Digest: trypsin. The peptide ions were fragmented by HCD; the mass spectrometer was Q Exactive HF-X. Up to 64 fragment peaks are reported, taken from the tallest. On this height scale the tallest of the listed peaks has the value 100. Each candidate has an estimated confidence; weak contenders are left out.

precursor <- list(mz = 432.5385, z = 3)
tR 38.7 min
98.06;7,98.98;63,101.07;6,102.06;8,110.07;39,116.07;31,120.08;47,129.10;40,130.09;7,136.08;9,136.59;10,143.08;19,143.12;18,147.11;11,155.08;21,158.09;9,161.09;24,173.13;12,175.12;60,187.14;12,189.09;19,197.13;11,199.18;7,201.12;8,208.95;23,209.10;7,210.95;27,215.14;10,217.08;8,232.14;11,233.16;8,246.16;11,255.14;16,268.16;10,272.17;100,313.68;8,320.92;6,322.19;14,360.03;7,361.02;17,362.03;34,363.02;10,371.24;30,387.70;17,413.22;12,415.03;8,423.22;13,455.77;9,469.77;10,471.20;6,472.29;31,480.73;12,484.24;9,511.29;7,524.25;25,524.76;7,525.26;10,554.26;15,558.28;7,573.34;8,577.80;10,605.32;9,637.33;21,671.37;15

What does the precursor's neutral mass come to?
1294.594 Da, i.e. (m/z − 1.00728) × 3.

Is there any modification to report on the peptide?
No.

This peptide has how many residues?
A total of 11 residues.

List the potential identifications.
STFDAHIYEGR
Match confidence: very strong
Not ruled out: none close

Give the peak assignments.
immonium E at 102.06, immonium H at 110.07, immonium F at 120.08, immonium Y at 136.08, y1-NH3 at 158.09, a2 at 161.09, y1 at 175.12, b2 at 189.09, y2 at 232.14, y6^2+ at 387.70, y7^2+ at 423.22, int FDAH at 471.20, y8^2+ at 480.73, y4 at 524.25, y9^2+ at 554.26, y5 at 637.33
Likely also present: KGEKDIPGLTDTTVPR, charge 4, m/z 432.49; its peaks: y2 at 272.17, y3 at 371.24, y4 at 472.29, b5 at 558.28, y5 at 573.34, b6 at 671.37